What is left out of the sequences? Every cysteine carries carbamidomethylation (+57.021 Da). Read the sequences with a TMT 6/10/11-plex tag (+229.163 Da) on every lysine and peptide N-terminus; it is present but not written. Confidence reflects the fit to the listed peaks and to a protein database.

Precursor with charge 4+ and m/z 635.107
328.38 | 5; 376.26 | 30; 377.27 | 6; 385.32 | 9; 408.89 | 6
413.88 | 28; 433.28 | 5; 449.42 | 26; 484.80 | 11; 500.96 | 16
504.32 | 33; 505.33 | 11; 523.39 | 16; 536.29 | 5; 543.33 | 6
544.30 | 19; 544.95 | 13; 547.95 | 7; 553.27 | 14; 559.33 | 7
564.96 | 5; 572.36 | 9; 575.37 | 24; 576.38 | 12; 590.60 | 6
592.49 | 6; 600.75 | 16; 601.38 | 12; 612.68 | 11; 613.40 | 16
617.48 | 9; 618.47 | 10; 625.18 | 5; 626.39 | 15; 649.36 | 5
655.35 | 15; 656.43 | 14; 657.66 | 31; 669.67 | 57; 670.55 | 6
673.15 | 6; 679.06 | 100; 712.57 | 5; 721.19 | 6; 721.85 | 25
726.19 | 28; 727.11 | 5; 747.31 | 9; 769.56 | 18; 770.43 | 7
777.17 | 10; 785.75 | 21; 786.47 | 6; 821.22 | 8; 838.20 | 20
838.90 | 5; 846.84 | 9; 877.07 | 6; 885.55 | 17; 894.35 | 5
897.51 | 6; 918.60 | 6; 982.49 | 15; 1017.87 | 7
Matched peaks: 376.26 -> y(1), 377.27 -> y(1) 13C, 500.96 -> y(6)^2, 504.32 -> y(2), 505.33 -> y(2) 13C, 543.33 -> b(3), 544.30 -> y(7)^2, 575.37 -> y(3), 576.38 -> y(3) 13C, 657.66 -> y(9)^2, 669.67 -> b(11)^2, 721.85 -> y(10)^2, 769.56 -> b(5) or b(13)^2, 785.75 -> y(11)^2, 821.22 -> y(12)^2, 838.20 -> b(14)^2, 897.51 -> b(7), 982.49 -> y(6)-H2O or b(16)^2
Plausible peptides:
- NAQLLGAAQQLLSHCQAQK [0.99]
Molecular formula: C103[13C]8H187N31[15N]2O32S | Calculated mass: 2536.3950 Da | Explained intensity: 39% | Cleavages seen: 12 of 18 | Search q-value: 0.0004 | Species: Homo sapiens | Order not shown by the fragments: N1-Q3, L4-A7, C15-Q16

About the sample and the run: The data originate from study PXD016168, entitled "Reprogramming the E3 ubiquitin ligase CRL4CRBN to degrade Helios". The sample material stems from Homo sapiens. Conditions of this sample: run type: fraction series; strain: Jurkat; material: cells; health: T-cell acute lymphoblastic leukemia cell line; time: 4 hours; tmt channels: vehicle (DMSO) x3, ALV1 1 µM, ALV2 1 µM; fraction: 2. Proteins were digested with trypsin. The instrument in this experiment was Orbitrap Fusion Lumos; ions were fragmented by CID. MS2 resolution: low (0.5 m/z tolerance).